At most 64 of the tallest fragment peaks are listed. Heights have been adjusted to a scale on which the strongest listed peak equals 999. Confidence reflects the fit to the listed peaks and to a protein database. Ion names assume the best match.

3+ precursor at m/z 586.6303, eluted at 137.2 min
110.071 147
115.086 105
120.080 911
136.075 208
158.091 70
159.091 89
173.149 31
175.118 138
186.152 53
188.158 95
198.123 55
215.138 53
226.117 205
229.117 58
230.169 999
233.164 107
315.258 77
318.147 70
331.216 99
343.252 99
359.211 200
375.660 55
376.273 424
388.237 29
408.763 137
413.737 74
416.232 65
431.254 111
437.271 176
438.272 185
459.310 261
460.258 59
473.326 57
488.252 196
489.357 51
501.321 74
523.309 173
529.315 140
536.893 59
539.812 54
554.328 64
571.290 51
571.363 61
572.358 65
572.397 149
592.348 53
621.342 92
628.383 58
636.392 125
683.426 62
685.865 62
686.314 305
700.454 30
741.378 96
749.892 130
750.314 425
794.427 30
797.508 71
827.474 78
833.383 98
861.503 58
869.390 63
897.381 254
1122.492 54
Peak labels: 376.273: y1 +K[TMT6plex] | 523.309: y2 +M[Oxidation] | 636.392: y3 +L | 861.503: y5 +PQ | 431.254: y5++ | 359.211: b1 +[TMT6plex]-E | 488.252: b2 +E | 750.314: b4 +M[Oxidation]D | 897.381: b5 +F | 1122.492: b7 +PQ | 459.310: y2-CH4SO | 572.397: y3-CH4SO | 700.454: y4-CH4SO | 797.508: y5-CH4SO | 571.290: b3-CH4SO | 686.314: b4-CH4SO | 833.383: b5-CH4SO | 331.216: a1 | 460.258: a2 | 869.390: a5 | 120.080: immonium F | 230.169: intact tag
Rank 1: [TMT6plex]-EEM[Oxidation]DFPQLM[Oxidation]K[TMT6plex] (99%)
Theoretical neutral mass: 1756.8781 Da
Precursor mass error: -5.2 ppm
Share of listed intensity explained: 58%
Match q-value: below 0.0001
Observed mass: 1756.869 Da

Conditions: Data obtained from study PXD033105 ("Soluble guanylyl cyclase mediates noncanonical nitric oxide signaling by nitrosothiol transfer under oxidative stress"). Organisms in this study: Mus musculus and Rattus norvegicus. The protein sample was treated with trypsin for digestion. Recorded on Q Exactive HF.